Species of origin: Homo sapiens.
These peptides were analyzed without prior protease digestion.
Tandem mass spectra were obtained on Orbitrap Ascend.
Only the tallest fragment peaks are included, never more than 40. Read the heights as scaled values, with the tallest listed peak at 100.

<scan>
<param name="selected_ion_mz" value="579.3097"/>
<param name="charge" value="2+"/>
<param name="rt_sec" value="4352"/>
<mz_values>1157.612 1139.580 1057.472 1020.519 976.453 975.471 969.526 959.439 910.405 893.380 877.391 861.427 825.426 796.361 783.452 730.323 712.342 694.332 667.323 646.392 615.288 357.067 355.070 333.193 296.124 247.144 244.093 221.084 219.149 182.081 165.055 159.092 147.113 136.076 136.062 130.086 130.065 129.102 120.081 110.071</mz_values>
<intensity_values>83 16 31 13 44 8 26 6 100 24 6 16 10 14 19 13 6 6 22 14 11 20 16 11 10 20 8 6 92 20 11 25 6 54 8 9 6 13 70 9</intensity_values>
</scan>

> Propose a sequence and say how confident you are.
STWHTVIWK (very high)

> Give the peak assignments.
{"1157.612": "precursor+", "969.526": "y7+", "159.092": "imm(W)", "783.452": "y6+", "646.392": "y5+", "129.102": "y1-H2O+", "333.193": "y2+", "825.426": "b7+", "110.071": "imm(H)", "130.086": "y1-NH3+", "147.113": "y1+", "694.332": "b6-H2O+", "712.342": "b6+"}
Likely also present: VFNEKGWNY (2+, m/z 578.78): y1+ 182.081, b2+ 247.144, y2+ 296.124, y5+ 667.323, y6+ 796.361, b7+ 861.427, y7+ 910.405, b8+ 975.471, y8+ 1057.472